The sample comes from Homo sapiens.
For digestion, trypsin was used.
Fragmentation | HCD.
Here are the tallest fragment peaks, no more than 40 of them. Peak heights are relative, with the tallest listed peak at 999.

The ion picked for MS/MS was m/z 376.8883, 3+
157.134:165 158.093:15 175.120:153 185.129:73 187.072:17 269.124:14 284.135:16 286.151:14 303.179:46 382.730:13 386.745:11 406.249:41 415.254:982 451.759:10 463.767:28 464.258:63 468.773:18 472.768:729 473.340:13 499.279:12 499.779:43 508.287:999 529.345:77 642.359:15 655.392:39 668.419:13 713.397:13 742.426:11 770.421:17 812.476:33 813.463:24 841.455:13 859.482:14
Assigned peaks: 175.120 y1 +R; 303.179 y2 +Q; 529.345 y4 +LI; 386.745 y6(2+) +SR; 415.254 y7(2+) +G; 472.768 y8(2+) +D; 508.287 y9(2+) +A; 185.129 b2 +LA; 713.397 b7; 158.093 y1-17; 286.151 y2-17; 668.419 y5-17; 812.476 y7-17; 406.249 y7-18(2+); 463.767 y8-18(2+); 464.258 y8-17(2+); 499.279 y9-18(2+); 499.779 y9-17(2+); 468.773 b9-18(2+); 157.134 a2; 187.072 internal AD
First choice: LADGSRLIQR
Confidence: secure
Mods: none
Formula: C47H85N17O15
Precursor mass error: +1.7 ppm
Protein match: UBX domain-containing protein 2B (UBXN2B, Q14CS0)
Order not fixed by the main ion series: S5-R6